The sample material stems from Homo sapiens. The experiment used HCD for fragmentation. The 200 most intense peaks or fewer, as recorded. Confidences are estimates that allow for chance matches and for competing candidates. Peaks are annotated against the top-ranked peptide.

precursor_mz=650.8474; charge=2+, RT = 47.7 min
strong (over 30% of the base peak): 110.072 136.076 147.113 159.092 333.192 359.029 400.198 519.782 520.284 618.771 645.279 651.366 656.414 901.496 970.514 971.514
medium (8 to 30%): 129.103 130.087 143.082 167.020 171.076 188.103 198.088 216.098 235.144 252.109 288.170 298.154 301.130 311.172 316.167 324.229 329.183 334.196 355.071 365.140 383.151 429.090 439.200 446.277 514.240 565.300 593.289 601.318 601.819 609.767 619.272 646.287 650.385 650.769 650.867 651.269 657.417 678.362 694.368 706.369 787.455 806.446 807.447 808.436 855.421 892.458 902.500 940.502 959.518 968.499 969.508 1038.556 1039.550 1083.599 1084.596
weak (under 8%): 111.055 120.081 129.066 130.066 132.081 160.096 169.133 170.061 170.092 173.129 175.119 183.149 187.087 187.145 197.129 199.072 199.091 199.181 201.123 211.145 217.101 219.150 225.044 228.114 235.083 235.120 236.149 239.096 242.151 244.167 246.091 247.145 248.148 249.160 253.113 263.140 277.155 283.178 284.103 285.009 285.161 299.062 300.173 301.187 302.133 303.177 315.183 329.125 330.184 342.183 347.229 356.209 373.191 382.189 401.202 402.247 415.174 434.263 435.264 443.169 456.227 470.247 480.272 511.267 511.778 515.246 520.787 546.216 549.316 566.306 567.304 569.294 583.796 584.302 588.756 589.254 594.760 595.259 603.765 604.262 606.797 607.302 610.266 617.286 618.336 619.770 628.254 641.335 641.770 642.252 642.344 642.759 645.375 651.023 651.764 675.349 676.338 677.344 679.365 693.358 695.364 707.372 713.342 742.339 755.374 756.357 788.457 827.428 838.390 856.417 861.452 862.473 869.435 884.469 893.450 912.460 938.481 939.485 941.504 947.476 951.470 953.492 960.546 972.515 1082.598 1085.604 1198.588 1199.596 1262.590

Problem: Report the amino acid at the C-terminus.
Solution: Lysine, written K.

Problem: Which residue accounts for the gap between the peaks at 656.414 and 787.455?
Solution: They sit 131.041 apart, and that matches methionine (M) (residue mass 131.040).

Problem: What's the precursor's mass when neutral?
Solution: Subtract 1.00728 from the m/z and multiply the result by 2: 1299.680 Da.

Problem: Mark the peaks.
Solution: 147.113 [y1 +K]; 333.192 [y2 +W]; 446.277 [y3 +I]; 656.414 [y5 +PL]; 787.455 [y6 +M]; 901.496 [y7 +N]; 1038.556 [y8 +H]; 519.782 [y8 2+]; 601.318 [y9 2+ +Y]; 263.140 [b2 +VY]; 400.198 [b3 +H]; 514.240 [b4 +N]; 645.279 [b5 +M]; 742.339 [b6 +P]; 855.421 [b7 +L]; 968.499 [b8 +I]; 129.103 [y1-H2O]; 130.087 [y1-NH3]; 315.183 [y2-H2O]; 316.167 [y2-NH3]; 884.469 [y7-NH3]; 511.267 [y8-NH3 2+]; 382.189 [b3-H2O]; 628.254 [b5-NH3]; 838.390 [b7-NH3]; 951.470 [b8-NH3]; 235.144 [a2]; 617.286 [a5]; 827.428 [a7]; 940.502 [a8]; 183.149 [internal PL-CO]; 211.145 [internal PL]; 246.091 [internal NM]; 252.109 [internal HN]; 300.173 [internal IW]; 301.130 [internal YH]; 324.229 [internal PLI]; 342.183 [internal MPL]; 383.151 [internal HNM]; 415.174 [internal YHN]; 456.227 [internal NMPL]; 546.216 [internal YHNM]; 110.072 [immonium H]; 136.076 [immonium Y]; 159.092 [immonium W]; 160.096 [immonium W iso1]; 236.149 [a2 iso1]; 253.113 [internal HN iso1]; 302.133 [internal YH iso1]; 334.196 [y2 iso1]; 401.202 [b3 iso1]; 515.246 [b4 iso1]; 520.284 [y8 2+ iso1]; 520.787 [y8 2+ iso2]; 601.819 [y9 2+ iso1]; 646.287 [b5 iso1]; 657.417 [y5 iso1]; 788.457 [y6 iso1]; 856.417 [b7 iso1]; 902.500 [y7 iso1]; 941.504 [a8 iso1]; 969.508 [b8 iso1]

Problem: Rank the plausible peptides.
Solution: VYHNMPLIWK (99%)

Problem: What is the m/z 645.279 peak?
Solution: The peak at m/z 645.279 belongs to b5, i.e. the first 5 residues (VYHNM), charge 1+.